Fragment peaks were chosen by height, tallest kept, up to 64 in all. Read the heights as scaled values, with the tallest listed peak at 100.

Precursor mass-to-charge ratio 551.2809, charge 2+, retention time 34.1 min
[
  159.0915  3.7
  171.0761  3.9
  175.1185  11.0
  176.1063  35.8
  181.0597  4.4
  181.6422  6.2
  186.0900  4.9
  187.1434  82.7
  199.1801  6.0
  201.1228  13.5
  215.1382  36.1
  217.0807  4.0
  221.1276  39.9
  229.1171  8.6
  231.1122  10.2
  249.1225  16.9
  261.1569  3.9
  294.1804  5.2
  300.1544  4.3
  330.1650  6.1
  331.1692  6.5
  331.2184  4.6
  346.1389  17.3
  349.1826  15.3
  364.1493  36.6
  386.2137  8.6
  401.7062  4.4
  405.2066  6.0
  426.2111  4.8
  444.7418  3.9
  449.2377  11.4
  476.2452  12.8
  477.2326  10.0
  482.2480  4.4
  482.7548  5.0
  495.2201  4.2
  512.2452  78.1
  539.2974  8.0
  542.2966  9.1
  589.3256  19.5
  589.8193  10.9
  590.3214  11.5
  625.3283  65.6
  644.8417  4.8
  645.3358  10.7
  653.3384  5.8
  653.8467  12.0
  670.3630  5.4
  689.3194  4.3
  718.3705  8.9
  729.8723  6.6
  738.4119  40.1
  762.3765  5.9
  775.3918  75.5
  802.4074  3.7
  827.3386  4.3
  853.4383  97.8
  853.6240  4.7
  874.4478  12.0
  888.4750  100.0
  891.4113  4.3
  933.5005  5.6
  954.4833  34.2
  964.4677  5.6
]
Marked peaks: 175.12 -> y1 | 201.12 -> internal-DL-28 | 217.08 -> internal-TD | 221.13 -> a2 | 229.12 -> internal-DL | 231.11 -> b2-18 | 249.12 -> b2 | 330.17 -> internal-TDL | 331.17 -> y3-18 | 346.14 -> b3-18 | 349.18 -> y3 | 364.15 -> b3 | 449.24 -> a4 | 477.23 -> b4 | 495.22 -> y4-17 | 512.25 -> y4 | 590.32 -> b5 | 625.33 -> y5 | 738.41 -> y6 | 853.44 -> y7 | 954.48 -> y8
Proposed peptides:
1. FTDLIYSSR [99%]
Mods: none
Chemical formula: C50H76N12O16
Share of listed intensity explained: 48%
Bond coverage: 7 of 8
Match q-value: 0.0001
Source protein: Chromatin-remodeling ATPase INO80 (INO80, P53115)
Probable co-eluting peptide: TIIGEIATER (2+, m/z 551.81): 215.14 -> b2 | 405.21 -> y3 | 476.25 -> y4 | 589.33 -> y5 | 718.37 -> y6 | 775.39 -> y7 | 888.48 -> y8

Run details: Origin (species): Saccharomyces cerevisiae. Sample details: strain: BY4741; material: isolated vacuoles; genotype: vps35 deletion; time: stationary phase. Proteolysis was carried out with trypsin. Instrument: Orbitrap Eclipse (fragmentation by HCD).